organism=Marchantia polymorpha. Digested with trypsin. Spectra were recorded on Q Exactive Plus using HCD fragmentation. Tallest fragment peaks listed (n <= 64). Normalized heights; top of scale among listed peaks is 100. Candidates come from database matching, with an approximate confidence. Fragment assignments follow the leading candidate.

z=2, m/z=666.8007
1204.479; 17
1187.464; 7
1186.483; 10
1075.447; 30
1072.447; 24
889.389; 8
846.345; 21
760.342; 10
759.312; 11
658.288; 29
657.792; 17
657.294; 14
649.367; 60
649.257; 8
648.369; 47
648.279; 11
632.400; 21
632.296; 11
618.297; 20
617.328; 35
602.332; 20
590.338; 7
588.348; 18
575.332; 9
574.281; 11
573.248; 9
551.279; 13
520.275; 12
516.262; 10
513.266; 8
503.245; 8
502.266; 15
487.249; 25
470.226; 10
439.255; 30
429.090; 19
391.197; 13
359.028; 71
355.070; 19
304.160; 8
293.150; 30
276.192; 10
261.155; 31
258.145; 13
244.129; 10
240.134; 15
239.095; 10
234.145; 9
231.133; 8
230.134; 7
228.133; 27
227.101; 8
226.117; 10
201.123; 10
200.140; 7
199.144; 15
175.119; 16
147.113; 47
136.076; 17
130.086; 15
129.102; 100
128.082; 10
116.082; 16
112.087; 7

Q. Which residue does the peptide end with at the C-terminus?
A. Lysine, i.e. K.

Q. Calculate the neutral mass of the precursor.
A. 1331.587 Da, which is the difference m/z − 1.00728 multiplied by 2.

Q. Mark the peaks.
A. y1 147.113; y2 261.155; y4 487.249; y5 574.281; y7 760.342; y8 889.389; y10 1075.447; y11 1204.479; b2 258.145; b5 573.248; b7 759.312; b8 846.345; b10 1072.447; b11 1186.483; y1-H2O 129.102; y1-NH3 130.086; y2-NH3 244.129; y4-NH3 470.226; y11-NH3 1187.464; b2-H2O 240.134; p-H2O 2+ 657.792; p-NH3 2+ 658.288

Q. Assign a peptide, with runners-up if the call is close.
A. {"KEGEEGESPENK": 0.99}